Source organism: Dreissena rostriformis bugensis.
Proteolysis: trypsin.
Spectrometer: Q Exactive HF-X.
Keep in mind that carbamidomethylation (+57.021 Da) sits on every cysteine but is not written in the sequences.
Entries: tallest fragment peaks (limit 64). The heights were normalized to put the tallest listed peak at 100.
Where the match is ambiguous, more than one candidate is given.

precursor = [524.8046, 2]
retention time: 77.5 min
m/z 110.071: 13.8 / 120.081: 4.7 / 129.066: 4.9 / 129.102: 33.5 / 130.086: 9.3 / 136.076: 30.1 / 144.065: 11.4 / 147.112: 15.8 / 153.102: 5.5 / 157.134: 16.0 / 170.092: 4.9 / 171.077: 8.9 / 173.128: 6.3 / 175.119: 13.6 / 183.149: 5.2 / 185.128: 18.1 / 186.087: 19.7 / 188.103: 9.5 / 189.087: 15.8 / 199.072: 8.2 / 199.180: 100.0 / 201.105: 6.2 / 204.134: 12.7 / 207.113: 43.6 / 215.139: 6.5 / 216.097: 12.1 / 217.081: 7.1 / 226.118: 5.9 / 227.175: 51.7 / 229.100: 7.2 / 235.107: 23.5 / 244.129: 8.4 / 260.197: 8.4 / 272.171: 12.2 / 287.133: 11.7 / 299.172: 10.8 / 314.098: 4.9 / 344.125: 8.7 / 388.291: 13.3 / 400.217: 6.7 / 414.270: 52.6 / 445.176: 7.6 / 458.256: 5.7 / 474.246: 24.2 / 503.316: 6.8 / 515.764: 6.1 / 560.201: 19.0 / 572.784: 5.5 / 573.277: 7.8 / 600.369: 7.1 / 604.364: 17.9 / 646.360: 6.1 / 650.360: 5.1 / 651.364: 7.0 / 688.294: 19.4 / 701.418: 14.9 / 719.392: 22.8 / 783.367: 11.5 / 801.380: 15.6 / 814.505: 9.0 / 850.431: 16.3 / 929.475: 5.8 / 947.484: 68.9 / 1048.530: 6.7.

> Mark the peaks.
129.102 = y1-H2O, 130.086 = y1-NH3, 136.076 = Y immonium, 147.112 = y1, 204.134 = y2, 207.113 = a2, 235.107 = b2, 414.270 = y4, 600.369 = y6, 701.418 = y7, 814.505 = y8

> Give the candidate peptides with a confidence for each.
AYLTSVPIGK
Chance of being right: 99%

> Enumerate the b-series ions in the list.
b2.

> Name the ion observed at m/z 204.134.
You are looking at y2 at m/z 204.134, which corresponds to the last 2 residues (GK), charge 1+.